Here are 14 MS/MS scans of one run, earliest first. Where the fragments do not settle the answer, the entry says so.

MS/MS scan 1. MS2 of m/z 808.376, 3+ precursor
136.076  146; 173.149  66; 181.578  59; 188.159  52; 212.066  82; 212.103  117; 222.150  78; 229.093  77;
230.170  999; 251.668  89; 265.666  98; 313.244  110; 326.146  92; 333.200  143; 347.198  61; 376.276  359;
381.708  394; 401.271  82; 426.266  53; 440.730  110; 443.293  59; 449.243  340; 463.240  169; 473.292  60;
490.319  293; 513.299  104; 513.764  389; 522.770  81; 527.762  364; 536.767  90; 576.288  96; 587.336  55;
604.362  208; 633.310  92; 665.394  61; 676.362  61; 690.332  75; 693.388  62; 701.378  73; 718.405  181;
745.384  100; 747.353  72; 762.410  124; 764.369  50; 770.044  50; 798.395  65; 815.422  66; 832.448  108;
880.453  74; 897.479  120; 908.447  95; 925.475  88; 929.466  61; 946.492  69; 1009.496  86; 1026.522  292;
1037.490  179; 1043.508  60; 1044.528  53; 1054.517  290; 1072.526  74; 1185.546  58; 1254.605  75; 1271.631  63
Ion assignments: 376.276 -> y1 | 490.319 -> y2 | 604.362 -> y3 | 718.405 -> y4 | 832.448 -> y5 | 946.492 -> y6 | 1271.631 -> y9 | 443.293 -> b2 | 222.150 -> b2++ | 265.666 -> b3++ | 693.388 -> b4 | 347.198 -> b4++ | 473.292 -> y2-NH3 | 587.336 -> y3-NH3 | 701.378 -> y4-NH3 | 815.422 -> y5-NH3 | 929.466 -> y6-NH3 | 1043.508 -> y7-NH3 | 1254.605 -> y9-NH3 | 426.266 -> b2-NH3 | 513.299 -> b3-NH3 | 676.362 -> b4-NH3 | 762.410 -> b5-H3PO4 | 381.708 -> b5-H3PO4++ | 925.475 -> b6-H3PO4 | 463.240 -> b6-H3PO4++ | 1054.517 -> b7-H3PO4 | 527.762 -> b7-H3PO4++ | 576.288 -> b8-H3PO4++ | 633.310 -> b9-H3PO4++ | 690.332 -> b10-H3PO4++ | 747.353 -> b11-H3PO4++ | 665.394 -> a4 | 212.103 -> internal-PN | 229.093 -> internal-NN | 326.146 -> internal-PNN | 136.076 -> immonium Y | 230.170 -> tag ion
First choice: (+229.16)-GRSYS(+79.97)YEPNNNNNNNK(+229.16)
Conf.: firm, 99%
Not ruled out: none found
Theoretical neutral mass: 2422.1069 Da; Bond coverage: 10 of 15; Protein match: DEAD/DEAH box helicase, putative (PF3D7_1425400, Q8ILK9); Position in protein: 387-402; Taxon: Plasmodium falciparum

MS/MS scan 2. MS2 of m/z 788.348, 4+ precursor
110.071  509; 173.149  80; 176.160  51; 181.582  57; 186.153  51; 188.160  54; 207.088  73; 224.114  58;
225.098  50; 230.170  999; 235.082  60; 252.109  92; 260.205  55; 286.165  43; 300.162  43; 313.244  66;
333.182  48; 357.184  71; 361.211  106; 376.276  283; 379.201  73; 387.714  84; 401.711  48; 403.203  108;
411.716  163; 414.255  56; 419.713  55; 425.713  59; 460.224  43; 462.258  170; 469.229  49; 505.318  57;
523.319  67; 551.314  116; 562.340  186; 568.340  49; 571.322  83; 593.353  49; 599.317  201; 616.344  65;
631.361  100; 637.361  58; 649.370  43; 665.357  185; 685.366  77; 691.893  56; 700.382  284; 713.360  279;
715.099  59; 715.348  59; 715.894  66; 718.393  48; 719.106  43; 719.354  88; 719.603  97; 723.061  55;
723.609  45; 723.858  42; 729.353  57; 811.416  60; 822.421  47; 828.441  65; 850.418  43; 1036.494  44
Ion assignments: 376.276 -> y1 | 505.318 -> y2 | 562.340 -> y3 | 649.370 -> y4 | 361.211 -> b1 | 462.258 -> b2 | 599.317 -> b3 | 300.162 -> b3++ | 713.360 -> b4 | 357.184 -> b4++ | 850.418 -> b5 | 425.713 -> b5++ | 631.361 -> y4-H2O | 718.393 -> y5-H3PO4 | 460.224 -> b6-H3PO4++ | 571.322 -> a3 | 685.366 -> a4 | 822.421 -> a5 | 110.071 -> immonium H | 230.170 -> tag ion
First choice: (+229.16)-MTHNHS(+79.97)NNNNDNM(+15.99)K(+229.16)QS(+79.97)SGEK(+229.16)
Conf.: tentative, 60%
Not ruled out: (+229.16)-MTHNHS(+79.97)NNNNDNM(+15.99)K(+229.16)QSS(+79.97)GEK(+229.16), speculative, 30%
Protein match: phosphoinositide 5-phosphatase (PF3D7_0705500, Q8IC15); Position in protein: 443-462; Taxon: Plasmodium falciparum

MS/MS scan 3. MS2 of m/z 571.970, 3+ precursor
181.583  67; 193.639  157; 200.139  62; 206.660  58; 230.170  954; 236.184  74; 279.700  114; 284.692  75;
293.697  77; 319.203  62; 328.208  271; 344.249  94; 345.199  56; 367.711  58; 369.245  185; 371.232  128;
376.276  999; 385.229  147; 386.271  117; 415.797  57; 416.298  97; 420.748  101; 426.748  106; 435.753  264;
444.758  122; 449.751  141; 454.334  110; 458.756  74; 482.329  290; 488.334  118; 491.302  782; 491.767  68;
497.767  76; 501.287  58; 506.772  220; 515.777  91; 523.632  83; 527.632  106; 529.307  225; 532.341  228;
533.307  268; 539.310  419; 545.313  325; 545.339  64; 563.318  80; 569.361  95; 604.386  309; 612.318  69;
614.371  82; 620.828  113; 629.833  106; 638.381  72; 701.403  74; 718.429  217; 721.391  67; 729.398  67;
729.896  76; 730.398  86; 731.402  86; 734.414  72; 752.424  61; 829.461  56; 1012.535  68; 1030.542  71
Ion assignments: 376.276 -> y1 | 491.302 -> y2 | 604.386 -> y3 | 718.429 -> y4 | 386.271 -> b1 | 193.639 -> b1++ | 293.697 -> b3++ | 701.403 -> y4-NH3 | 829.461 -> y5-H2O | 1030.542 -> y7-H3PO4 | 515.777 -> y7-H3PO4++ | 482.329 -> b2-NH3 | 569.361 -> b3-NH3 | 284.692 -> b3-H2O++ | 328.208 -> b4-H3PO4++ | 385.229 -> b5-H3PO4++ | 449.751 -> b6-H3PO4++ | 1012.535 -> b7-H3PO4 | 506.772 -> b7-H3PO4++ | 563.318 -> b8-H3PO4++ | 620.828 -> b9-H3PO4++ | 539.310 -> prec-H3PO4+++ | 230.170 -> tag ion
First choice: (+229.16)-RISS(+79.97)NENLDK(+229.16)
Conf.: good, 90%
Not ruled out: (+229.16)-RIS(+79.97)SNENLDK(+229.16), speculative, 10%
Theoretical neutral mass: 1712.8864 Da; Bond coverage: 6 of 9; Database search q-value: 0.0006; Protein match: Pinin/SDK/MemA domain-containing protein, putative (PF3D7_1314700, Q8IEG8); Position in protein: 55-64; Taxon: Plasmodium falciparum

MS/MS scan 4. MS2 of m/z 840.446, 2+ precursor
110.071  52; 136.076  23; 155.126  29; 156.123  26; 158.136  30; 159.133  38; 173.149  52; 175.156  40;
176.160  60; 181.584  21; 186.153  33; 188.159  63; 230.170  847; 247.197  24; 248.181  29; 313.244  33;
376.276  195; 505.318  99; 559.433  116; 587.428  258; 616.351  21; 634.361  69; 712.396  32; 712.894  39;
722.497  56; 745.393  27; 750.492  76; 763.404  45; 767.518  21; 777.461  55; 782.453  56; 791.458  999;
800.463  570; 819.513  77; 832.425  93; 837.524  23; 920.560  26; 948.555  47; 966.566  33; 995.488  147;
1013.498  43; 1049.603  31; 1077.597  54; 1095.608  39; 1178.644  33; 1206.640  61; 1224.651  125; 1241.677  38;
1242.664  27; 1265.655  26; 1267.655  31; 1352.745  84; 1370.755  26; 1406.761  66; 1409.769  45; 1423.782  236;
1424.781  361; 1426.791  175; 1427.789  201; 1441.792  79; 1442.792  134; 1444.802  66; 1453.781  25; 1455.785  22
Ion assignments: 376.276 -> y1 | 505.318 -> y2 | 634.361 -> y3 | 763.404 -> y4 | 587.428 -> b1 | 750.492 -> b2 | 616.351 -> y3-H2O | 745.393 -> y4-H2O | 832.425 -> y5-H3PO4 | 995.488 -> y6-H3PO4 | 819.513 -> b3-H3PO4 | 948.555 -> b4-H3PO4 | 1077.597 -> b5-H3PO4 | 1206.640 -> b6-H3PO4 | 559.433 -> a1 | 722.497 -> a2 | 791.458 -> prec-H3PO4++ | 136.076 -> immonium Y | 230.170 -> tag ion
First choice: (+229.16)-K(+229.16)YS(+79.97)EEEK(+229.16)
Conf.: firm, 99%
Not ruled out: none found
Theoretical neutral mass: 1678.8788 Da; Bond coverage: 6 of 6; Protein match: EF-hand calcium-binding domain-containing protein, putative (PF3D7_1025000, Q8IJF4); Position in protein: 602-608; Taxon: Plasmodium falciparum

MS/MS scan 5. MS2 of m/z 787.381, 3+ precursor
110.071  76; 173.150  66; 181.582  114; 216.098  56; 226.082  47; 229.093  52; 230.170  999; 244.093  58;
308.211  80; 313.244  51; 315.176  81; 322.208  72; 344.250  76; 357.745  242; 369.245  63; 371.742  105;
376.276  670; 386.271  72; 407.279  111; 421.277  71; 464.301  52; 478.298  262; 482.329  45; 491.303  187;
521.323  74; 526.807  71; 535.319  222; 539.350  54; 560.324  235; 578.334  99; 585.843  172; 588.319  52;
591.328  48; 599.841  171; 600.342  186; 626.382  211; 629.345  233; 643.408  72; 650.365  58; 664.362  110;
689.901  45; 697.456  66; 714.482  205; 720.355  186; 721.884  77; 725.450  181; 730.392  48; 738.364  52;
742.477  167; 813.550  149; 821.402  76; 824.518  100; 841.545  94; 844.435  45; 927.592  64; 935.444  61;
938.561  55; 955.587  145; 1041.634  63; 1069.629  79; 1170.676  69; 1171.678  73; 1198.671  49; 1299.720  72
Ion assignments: 376.276 -> y1 | 491.303 -> y2 | 578.334 -> y3 | 738.364 -> y4 | 386.271 -> b1 | 643.408 -> b4 | 322.208 -> b4++ | 742.477 -> b5 | 371.742 -> b5++ | 841.545 -> b6 | 421.277 -> b6++ | 955.587 -> b7 | 478.298 -> b7++ | 1069.629 -> b8 | 535.319 -> b8++ | 1198.671 -> b9 | 599.841 -> b9++ | 664.362 -> b10++ | 560.324 -> y3-H2O | 720.355 -> y4-H2O | 821.402 -> y5-H3PO4 | 935.444 -> y6-H3PO4 | 482.329 -> b2-NH3 | 539.350 -> b3-NH3 | 626.382 -> b4-NH3 | 725.450 -> b5-NH3 | 824.518 -> b6-NH3 | 938.561 -> b7-NH3 | 526.807 -> b8-NH3++ | 591.328 -> b9-NH3++ | 714.482 -> a5 | 813.550 -> a6 | 927.592 -> a7 | 1041.634 -> a8 | 1170.676 -> a9 | 216.098 -> internal-NE-CO | 226.082 -> internal-NE-H2O | 229.093 -> internal-NN | 244.093 -> internal-NE | 230.170 -> tag ion | 600.342 -> b9++ isotope | 1171.678 -> a9 isotope
First choice: (+229.16)-RLGSVVNNEENT(+79.97)C(+57.02)SDK(+229.16)
Conf.: fair, 75%
Not ruled out: (+229.16)-RLGSVVNNEENTC(+57.02)S(+79.97)DK(+229.16), speculative, 20%
Protein match: Aminopeptidase N (M1AAP, O96935); Position in protein: 128-143; Taxon: Plasmodium falciparum

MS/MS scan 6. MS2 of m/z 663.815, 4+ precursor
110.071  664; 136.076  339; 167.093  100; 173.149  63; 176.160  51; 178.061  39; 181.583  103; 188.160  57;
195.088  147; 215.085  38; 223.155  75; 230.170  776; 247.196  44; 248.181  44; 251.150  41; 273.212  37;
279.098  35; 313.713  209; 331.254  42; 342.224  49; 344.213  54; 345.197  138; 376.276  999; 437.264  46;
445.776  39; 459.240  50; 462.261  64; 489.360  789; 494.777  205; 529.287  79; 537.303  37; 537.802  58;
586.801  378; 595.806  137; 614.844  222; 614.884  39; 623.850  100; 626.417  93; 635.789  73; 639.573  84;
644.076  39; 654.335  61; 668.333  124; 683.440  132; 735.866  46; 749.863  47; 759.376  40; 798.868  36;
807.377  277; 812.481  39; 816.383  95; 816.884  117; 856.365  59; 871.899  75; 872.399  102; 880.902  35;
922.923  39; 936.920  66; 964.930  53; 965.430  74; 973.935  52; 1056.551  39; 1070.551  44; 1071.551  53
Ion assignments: 376.276 -> y1 | 489.360 -> y2 | 626.417 -> y3 | 313.713 -> y3++ | 683.440 -> y4 | 342.224 -> y4++ | 812.481 -> y5 | 1056.551 -> y7 | 345.197 -> b1 | 459.240 -> b2 | 437.264 -> b4++ | 494.777 -> b5++ | 635.789 -> b7++ | 856.365 -> b10++ | 462.261 -> y6-H2O++ | 529.287 -> b6-H3PO4++ | 586.801 -> b7-H3PO4++ | 668.333 -> b8-H3PO4++ | 749.863 -> b9-H3PO4++ | 807.377 -> b10-H3PO4++ | 871.899 -> b11-H3PO4++ | 964.930 -> b13-H3PO4++ | 167.093 -> internal-GH-CO | 195.088 -> internal-GH | 223.155 -> internal-HI-CO | 251.150 -> internal-HI | 279.098 -> internal-DY | 110.071 -> immonium H | 136.076 -> immonium Y | 230.170 -> tag ion | 872.399 -> b11-H3PO4++ isotope | 965.430 -> b13-H3PO4++ isotope
First choice: (+229.16)-DNGK(+229.16)DS(+79.97)DYYDEEGHIK(+229.16)
Conf.: firm, 99%
Not ruled out: none found
Theoretical neutral mass: 2651.2361 Da; Bond coverage: 12 of 15; Protein match: Histone deacetylase complex subunit SAP18, putative (PF3D7_0711400, Q8IBX6); Position in protein: 335-350; Taxon: Plasmodium falciparum

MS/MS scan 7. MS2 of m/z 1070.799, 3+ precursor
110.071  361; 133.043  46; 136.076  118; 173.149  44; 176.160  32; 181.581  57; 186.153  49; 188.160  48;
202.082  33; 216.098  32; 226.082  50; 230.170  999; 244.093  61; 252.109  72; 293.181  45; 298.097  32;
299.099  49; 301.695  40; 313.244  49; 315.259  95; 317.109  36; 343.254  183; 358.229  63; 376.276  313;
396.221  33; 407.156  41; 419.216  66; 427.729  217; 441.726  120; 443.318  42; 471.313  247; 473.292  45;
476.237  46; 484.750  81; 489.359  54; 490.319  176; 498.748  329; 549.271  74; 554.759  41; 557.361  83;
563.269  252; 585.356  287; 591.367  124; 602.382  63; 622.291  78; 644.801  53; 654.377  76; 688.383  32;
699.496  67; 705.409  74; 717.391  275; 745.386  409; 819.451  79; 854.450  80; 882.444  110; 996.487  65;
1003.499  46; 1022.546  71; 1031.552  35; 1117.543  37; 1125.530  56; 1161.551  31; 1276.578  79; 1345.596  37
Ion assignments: 376.276 -> y1 | 490.319 -> y2 | 591.367 -> y3 | 705.409 -> y4 | 819.451 -> y5 | 343.254 -> b1 | 471.313 -> b2 | 585.356 -> b3 | 745.386 -> b4 | 882.444 -> b5 | 441.726 -> b5++ | 996.487 -> b6 | 498.748 -> b6++ | 1125.530 -> b7 | 563.269 -> b7++ | 644.801 -> b8++ | 473.292 -> y2-NH3 | 688.383 -> y4-NH3 | 1003.499 -> y7-H3PO4 | 1117.543 -> y8-H3PO4 | 554.759 -> b7-NH3++ | 315.259 -> a1 | 443.318 -> a2 | 557.361 -> a3 | 717.391 -> a4 | 854.450 -> a5 | 202.082 -> internal-SN | 216.098 -> internal-NT | 226.082 -> internal-NE-H2O | 244.093 -> internal-NE | 252.109 -> internal-HN | 298.097 -> internal-C(+57.02)H | 299.099 -> internal-DSN-H2O | 317.109 -> internal-DSN | 407.156 -> internal-NEY | 110.071 -> immonium H | 133.043 -> immonium C(cam) | 136.076 -> immonium Y | 230.170 -> tag ion
First choice: (+229.16)-LQNC(+57.02)HNEYLDSNDYNS(+79.97)DNNTNK(+229.16)
Conf.: good, 90%
Not ruled out: (+229.16)-LQNC(+57.02)HNEYLDSNDY(+79.97)NSDNNTNK(+229.16), speculative, 5%
Theoretical neutral mass: 3209.3763 Da; Bond coverage: 13 of 21; Protein match: AP2 domain transcription factor, putative (PF3D7_1342900, C0H5G5); Position in protein: 2280-2301; Taxon: Plasmodium falciparum

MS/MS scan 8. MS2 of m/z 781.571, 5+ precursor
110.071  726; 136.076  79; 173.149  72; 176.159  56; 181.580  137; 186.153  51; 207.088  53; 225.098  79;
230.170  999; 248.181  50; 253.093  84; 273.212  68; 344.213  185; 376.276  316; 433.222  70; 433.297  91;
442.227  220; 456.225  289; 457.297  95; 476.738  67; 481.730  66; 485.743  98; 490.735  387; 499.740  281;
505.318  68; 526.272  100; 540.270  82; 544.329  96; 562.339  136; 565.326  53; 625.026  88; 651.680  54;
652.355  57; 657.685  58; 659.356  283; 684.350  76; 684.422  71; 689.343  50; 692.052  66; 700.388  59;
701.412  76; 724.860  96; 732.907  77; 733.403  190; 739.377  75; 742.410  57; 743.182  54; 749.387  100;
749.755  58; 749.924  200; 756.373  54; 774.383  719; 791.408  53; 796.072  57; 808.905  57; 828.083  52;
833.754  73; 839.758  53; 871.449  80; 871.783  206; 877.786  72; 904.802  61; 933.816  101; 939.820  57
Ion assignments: 376.276 -> y1 | 433.297 -> y2 | 562.339 -> y3 | 791.408 -> y5 | 344.213 -> b1 | 457.297 -> b2 | 544.329 -> b3 | 659.356 -> b4 | 774.383 -> b5 | 456.225 -> b6++ | 756.373 -> b5-H2O | 490.735 -> b7-H3PO4++ | 540.270 -> b8-H3PO4++ | 225.098 -> internal-DH-CO | 253.093 -> internal-DH | 110.071 -> immonium H | 136.076 -> immonium Y | 230.170 -> tag ion
First choice: (+229.16)-NISDDHS(+79.97)VLNNNSK(+229.16)NSVAHY(+79.97)ERNDEGK(+229.16)
Conf.: speculative, 30%
Not ruled out: (+229.16)-NISDDHS(+79.97)VLNNNS(+79.97)K(+229.16)NSVAHYERNDEGK(+229.16), speculative, 30%; (+229.16)-NISDDHS(+79.97)VLNNNSK(+229.16)NS(+79.97)VAHYERNDEGK(+229.16), speculative, 25%; (+229.16)-NISDDHSVLNNNS(+79.97)K(+229.16)NSVAHY(+79.97)ERNDEGK(+229.16), speculative, 5%
Protein match: Protein transport protein SEC7, putative (PF3D7_1442900, Q8IL42); Position in protein: 1123-1149; Taxon: Plasmodium falciparum

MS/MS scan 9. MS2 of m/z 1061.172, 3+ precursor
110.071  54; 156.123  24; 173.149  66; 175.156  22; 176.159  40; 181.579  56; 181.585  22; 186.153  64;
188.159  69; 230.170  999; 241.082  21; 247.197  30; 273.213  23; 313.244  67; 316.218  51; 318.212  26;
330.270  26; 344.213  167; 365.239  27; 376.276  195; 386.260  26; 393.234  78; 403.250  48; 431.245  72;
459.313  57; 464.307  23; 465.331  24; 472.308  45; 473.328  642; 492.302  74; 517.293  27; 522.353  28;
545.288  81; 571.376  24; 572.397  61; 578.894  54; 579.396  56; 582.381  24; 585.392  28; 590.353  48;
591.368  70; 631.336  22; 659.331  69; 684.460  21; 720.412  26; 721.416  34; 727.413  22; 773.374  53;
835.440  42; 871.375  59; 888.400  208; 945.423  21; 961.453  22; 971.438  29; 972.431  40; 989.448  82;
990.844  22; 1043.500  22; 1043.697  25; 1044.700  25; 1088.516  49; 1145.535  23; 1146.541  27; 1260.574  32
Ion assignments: 376.276 -> y1 | 473.328 -> y2 | 572.397 -> y3 | 465.331 -> y4++ | 1043.697 -> y5 | 522.353 -> y5++ | 578.894 -> y6++ | 344.213 -> b1 | 431.245 -> b2 | 545.288 -> b3 | 659.331 -> b4 | 773.374 -> b5 | 888.400 -> b6 | 989.448 -> b7 | 1088.516 -> b8 | 1145.535 -> b9 | 871.375 -> b6-NH3 | 971.438 -> b7-H2O | 316.218 -> a1 | 403.250 -> a2 | 517.293 -> a3 | 631.336 -> a4 | 961.453 -> a7 | 472.308 -> internal-NK(+229.16) | 571.376 -> internal-NK(+229.16)V | 585.392 -> internal-INK(+229.16) | 684.460 -> internal-INK(+229.16)V | 230.170 -> tag ion | 579.396 -> y6++ isotope | 1044.700 -> y5 isotope | 1146.541 -> b9 isotope
First choice: (+229.16)-NSNNNDTVGNS(+79.97)S(+79.97)STEDINK(+229.16)VPK(+229.16)
Conf.: speculative, 20%
Not ruled out: (+229.16)-NSNNNDTVGNS(+79.97)SS(+79.97)TEDINK(+229.16)VPK(+229.16), speculative, 20%; (+229.16)-NSNNNDTVGNSS(+79.97)S(+79.97)TEDINK(+229.16)VPK(+229.16), speculative, 20%; (+229.16)-NSNNNDTVGNS(+79.97)SST(+79.97)EDINK(+229.16)VPK(+229.16), speculative, 15%

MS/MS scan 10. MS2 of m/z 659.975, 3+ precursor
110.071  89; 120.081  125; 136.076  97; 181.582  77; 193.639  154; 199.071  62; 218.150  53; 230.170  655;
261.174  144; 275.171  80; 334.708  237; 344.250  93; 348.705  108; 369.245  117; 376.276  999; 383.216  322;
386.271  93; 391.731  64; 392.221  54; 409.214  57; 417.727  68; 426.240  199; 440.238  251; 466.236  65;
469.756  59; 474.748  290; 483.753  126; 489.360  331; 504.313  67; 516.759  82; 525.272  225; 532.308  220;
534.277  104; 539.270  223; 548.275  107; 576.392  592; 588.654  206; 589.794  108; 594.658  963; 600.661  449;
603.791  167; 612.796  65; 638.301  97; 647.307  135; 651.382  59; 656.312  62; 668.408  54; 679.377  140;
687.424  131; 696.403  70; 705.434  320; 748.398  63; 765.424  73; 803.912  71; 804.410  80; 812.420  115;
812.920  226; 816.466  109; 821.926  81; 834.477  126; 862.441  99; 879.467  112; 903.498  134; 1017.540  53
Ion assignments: 376.276 -> y1 | 489.360 -> y2 | 576.392 -> y3 | 705.434 -> y4 | 834.477 -> y5 | 386.271 -> b1 | 193.639 -> b1++ | 275.171 -> b2++ | 696.403 -> b3 | 348.705 -> b3++ | 687.424 -> y4-H2O | 816.466 -> y5-H2O | 903.498 -> y6-H3PO4 | 1017.540 -> y7-H3PO4 | 532.308 -> b2-NH3 | 679.377 -> b3-NH3 | 765.424 -> b4-H3PO4 | 383.216 -> b4-H3PO4++ | 879.467 -> b5-H3PO4 | 440.238 -> b5-H3PO4++ | 668.408 -> a3 | 120.081 -> immonium F | 136.076 -> immonium Y | 230.170 -> tag ion
First choice: (+229.16)-RYFS(+79.97)NS(+79.97)EESIK(+229.16)
Conf.: fair, 80%
Not ruled out: (+229.16)-RYFS(+79.97)NSEES(+79.97)IK(+229.16), speculative, 20%
Protein match: HECT-type E3 ubiquitin transferase (PF3D7_0826100, Q8IB94); Position in protein: 1781-1791; Taxon: Plasmodium falciparum

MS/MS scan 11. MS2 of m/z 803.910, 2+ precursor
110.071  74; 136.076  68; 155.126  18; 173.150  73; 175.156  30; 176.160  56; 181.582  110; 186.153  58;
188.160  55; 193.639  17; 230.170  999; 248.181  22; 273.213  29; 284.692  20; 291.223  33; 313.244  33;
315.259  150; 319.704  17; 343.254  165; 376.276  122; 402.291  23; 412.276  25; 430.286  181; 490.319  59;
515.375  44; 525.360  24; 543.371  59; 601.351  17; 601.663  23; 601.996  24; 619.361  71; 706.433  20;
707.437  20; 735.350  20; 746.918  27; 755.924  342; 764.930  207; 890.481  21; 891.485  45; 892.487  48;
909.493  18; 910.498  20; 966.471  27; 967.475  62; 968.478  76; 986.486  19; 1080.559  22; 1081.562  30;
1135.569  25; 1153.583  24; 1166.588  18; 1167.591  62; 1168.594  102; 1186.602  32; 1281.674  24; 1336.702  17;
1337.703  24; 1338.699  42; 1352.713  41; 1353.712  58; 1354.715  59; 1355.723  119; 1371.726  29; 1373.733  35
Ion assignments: 376.276 -> y1 | 490.319 -> y2 | 619.361 -> y3 | 343.254 -> b1 | 430.286 -> b2 | 543.371 -> b3 | 706.433 -> b4 | 601.351 -> y3-H2O | 966.471 -> y6-H3PO4 | 1166.588 -> y8-H3PO4 | 412.276 -> b2-H2O | 525.360 -> b3-H2O | 890.481 -> b6-H3PO4 | 315.259 -> a1 | 402.291 -> a2 | 515.375 -> a3 | 136.076 -> immonium Y | 230.170 -> tag ion
First choice: (+229.16)-ISIYS(+79.97)DENK(+229.16)
Conf.: firm, 99%
Not ruled out: none found
Theoretical neutral mass: 1605.8057 Da; Bond coverage: 7 of 8; Protein match: Uncharacterized protein (PF3D7_1437300, Q8IL93); Position in protein: 141-149; Taxon: Plasmodium falciparum

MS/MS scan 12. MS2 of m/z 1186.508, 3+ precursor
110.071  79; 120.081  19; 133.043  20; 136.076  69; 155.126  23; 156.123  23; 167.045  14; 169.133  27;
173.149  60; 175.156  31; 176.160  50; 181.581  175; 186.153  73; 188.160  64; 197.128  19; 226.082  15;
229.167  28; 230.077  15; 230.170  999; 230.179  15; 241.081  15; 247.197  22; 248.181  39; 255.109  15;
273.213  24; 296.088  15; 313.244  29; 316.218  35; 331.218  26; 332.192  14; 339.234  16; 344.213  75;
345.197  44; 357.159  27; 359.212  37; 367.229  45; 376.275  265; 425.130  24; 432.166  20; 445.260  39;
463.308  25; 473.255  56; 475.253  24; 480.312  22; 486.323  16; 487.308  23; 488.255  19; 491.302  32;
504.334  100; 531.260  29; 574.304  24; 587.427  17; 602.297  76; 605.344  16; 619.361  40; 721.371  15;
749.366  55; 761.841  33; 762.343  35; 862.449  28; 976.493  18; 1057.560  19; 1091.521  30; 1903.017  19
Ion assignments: 376.275 -> y1 | 504.334 -> y2 | 619.361 -> y3 | 344.213 -> b1 | 473.255 -> b2 | 602.297 -> b3 | 749.366 -> b4 | 862.449 -> b5 | 976.493 -> b6 | 1091.521 -> b7 | 761.841 -> b10++ | 486.323 -> y2-H2O | 487.308 -> y2-NH3 | 316.218 -> a1 | 445.260 -> a2 | 574.304 -> a3 | 721.371 -> a4 | 357.159 -> internal-C(+57.02)PV | 432.166 -> internal-DRC(+57.02) | 120.081 -> immonium F | 133.043 -> immonium C(cam) | 136.076 -> immonium Y | 230.170 -> tag ion | 762.343 -> b10++ isotope
First choice: (+229.16)-NEEFLNDRC(+57.02)DIC(+57.02)PVYEES(+79.97)DEDDQK(+229.16)
Conf.: fair, 70%
Not ruled out: (+229.16)-NEEFLNDRC(+57.02)DIC(+57.02)PVY(+79.97)EESDEDDQK(+229.16), speculative, 20%
Protein match: Cytoadherence linked asexual protein 8 (PF3D7_0831600, A0A143ZVM1); Position in protein: 1312-1335; Taxon: Plasmodium falciparum

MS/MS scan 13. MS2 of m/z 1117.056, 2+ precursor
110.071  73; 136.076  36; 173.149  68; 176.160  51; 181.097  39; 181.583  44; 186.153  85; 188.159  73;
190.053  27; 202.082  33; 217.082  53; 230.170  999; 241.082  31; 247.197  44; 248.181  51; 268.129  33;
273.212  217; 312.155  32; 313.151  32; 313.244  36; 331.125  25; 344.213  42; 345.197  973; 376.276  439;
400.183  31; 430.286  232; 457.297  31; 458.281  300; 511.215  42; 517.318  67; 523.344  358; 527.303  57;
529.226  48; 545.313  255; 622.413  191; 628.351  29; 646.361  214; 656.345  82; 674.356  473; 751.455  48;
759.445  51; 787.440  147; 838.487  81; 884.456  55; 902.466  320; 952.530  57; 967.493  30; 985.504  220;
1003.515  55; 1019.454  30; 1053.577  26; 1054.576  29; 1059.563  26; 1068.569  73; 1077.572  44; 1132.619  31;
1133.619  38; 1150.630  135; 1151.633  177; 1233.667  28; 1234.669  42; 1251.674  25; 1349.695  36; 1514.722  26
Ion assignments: 376.276 -> y1 | 523.344 -> y2 | 622.413 -> y3 | 751.455 -> y4 | 838.487 -> y5 | 952.530 -> y6 | 1053.577 -> y7 | 1150.630 -> y8 | 345.197 -> b1 | 458.281 -> b2 | 545.313 -> b3 | 674.356 -> b4 | 787.440 -> b5 | 902.466 -> b6 | 1132.619 -> y8-H2O | 1233.667 -> y9-H3PO4 | 656.345 -> b4-H2O | 884.456 -> b6-H2O | 985.504 -> b7-H3PO4 | 430.286 -> a2 | 517.318 -> a3 | 646.361 -> a4 | 759.445 -> a5 | 202.082 -> internal-NS | 217.082 -> internal-SE | 313.151 -> internal-PTN | 331.125 -> internal-NSE | 400.183 -> internal-PTNS | 529.226 -> internal-PTNSE | 230.170 -> tag ion | 1054.576 -> y7 isotope | 1133.619 -> y8-H2O isotope | 1151.633 -> y8 isotope | 1234.669 -> y9-H3PO4 isotope
First choice: (+229.16)-DISELDT(+79.97)PTNSEVFK(+229.16)
Conf.: firm, 99%
Not ruled out: none found
Theoretical neutral mass: 2232.0969 Da; Bond coverage: 14 of 14; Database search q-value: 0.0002; Protein match: Uncharacterized protein (PF3D7_1345400, A0A5K1K9F6); Position in protein: 1452-1466; Taxon: Plasmodium falciparum

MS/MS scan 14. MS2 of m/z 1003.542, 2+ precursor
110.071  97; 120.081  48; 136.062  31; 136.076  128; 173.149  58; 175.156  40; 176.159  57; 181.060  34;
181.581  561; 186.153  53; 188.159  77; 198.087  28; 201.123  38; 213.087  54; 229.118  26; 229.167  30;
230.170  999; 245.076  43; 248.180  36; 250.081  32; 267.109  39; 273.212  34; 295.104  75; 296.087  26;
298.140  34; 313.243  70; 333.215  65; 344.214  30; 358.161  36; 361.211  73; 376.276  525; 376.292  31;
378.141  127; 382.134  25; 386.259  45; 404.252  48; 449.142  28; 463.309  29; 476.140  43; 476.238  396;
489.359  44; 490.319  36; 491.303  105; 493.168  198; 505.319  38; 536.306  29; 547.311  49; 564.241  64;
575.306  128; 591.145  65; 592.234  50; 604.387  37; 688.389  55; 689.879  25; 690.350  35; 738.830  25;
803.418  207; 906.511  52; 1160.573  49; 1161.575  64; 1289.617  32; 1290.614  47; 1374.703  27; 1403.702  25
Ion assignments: 376.276 -> y1 | 491.303 -> y2 | 604.387 -> y3 | 361.211 -> b1 | 476.238 -> b2 | 575.306 -> b3 | 688.389 -> b4 | 803.418 -> b5 | 1160.573 -> b8 | 1289.617 -> b9 | 333.215 -> a1 | 547.311 -> a3 | 358.161 -> internal-DLE | 230.170 -> tag ion | 1161.575 -> b8 isotope | 1290.614 -> b9 isotope
First choice: (+229.16)-MDVIDLEDEIIDK(+229.16)
Conf.: firm, 99%
Not ruled out: none found
Theoretical neutral mass: 2005.0695 Da; Bond coverage: 10 of 12; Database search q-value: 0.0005; Protein match: Cell division cycle protein 48 homologue, putative (PF3D7_0619400, C6KT34); Position in protein: 430-442; Taxon: Plasmodium falciparum

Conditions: The material is from Plasmodium falciparum 3D7. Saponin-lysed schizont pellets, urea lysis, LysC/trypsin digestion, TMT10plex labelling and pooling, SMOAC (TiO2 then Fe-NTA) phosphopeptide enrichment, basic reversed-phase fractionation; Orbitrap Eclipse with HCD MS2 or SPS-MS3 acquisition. Protease: trypsin. Spectra from Orbitrap Eclipse, fragmentation method HCD.